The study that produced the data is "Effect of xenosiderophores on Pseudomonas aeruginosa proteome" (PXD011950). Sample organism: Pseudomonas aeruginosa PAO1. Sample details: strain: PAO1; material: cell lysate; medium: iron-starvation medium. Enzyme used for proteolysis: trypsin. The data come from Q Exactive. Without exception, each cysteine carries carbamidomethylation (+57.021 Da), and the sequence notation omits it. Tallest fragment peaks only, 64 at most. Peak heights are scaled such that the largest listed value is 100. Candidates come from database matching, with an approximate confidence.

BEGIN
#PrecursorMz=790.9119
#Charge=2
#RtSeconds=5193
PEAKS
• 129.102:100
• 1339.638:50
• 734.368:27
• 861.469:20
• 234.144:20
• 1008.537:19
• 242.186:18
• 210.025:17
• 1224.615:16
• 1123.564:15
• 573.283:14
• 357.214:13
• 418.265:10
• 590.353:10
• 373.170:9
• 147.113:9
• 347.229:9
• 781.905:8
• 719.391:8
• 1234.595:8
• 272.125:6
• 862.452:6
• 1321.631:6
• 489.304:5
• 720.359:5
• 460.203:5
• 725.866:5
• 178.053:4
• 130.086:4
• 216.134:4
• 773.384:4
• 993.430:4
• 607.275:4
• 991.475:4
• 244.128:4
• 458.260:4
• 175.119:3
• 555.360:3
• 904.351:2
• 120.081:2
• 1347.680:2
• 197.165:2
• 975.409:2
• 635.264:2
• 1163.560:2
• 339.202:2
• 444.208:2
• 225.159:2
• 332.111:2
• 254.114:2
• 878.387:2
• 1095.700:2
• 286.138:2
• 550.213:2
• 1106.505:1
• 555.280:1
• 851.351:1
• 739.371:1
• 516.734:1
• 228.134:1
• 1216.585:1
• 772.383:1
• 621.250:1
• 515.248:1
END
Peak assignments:
ion	m/z
y1+	147.113
y2+	234.144
y3+	347.229
y4+	418.265
y5+	489.304
y6+	590.353
y7+	719.391
y9+	861.469
y10+	1008.537
y11+	1123.564
y12+	1224.615
y13+	1339.638
y14++	734.368
b2+	242.186
b3+	357.214
b4+	458.260
b5+	573.283
b6+	720.359
b9+	991.475
b11+	1163.560
b12+	1234.595
b13+	1347.680
y1-H2O+	129.102
y1-NH3+	130.086
y2-H2O+	216.134
y13-H2O+	1321.631
b2-NH3+	225.159
b3-H2O+	339.202
b5-H2O+	555.280
b7-H2O+	773.384
b12-H2O+	1216.585
parent-H2O++	781.905
internal-KD	244.128
internal-AAE-H2O	254.114
internal-AAE	272.125
internal-DTD	332.111
internal-AAET	373.170
internal-KDTD	460.203
Imm-F	120.081
Call: IKDTDFAAETAALSK
Estimated probability: 0.99
Modified residues: none
Molecular formula: C69H113N17O25
Theoretical neutral mass: 1579.8094 Da
Mass error: -0.1 ppm
Cleavages seen: 13 of 14
Neutral mass: 1579.809 Da
Residues whose order the peaks leave open: none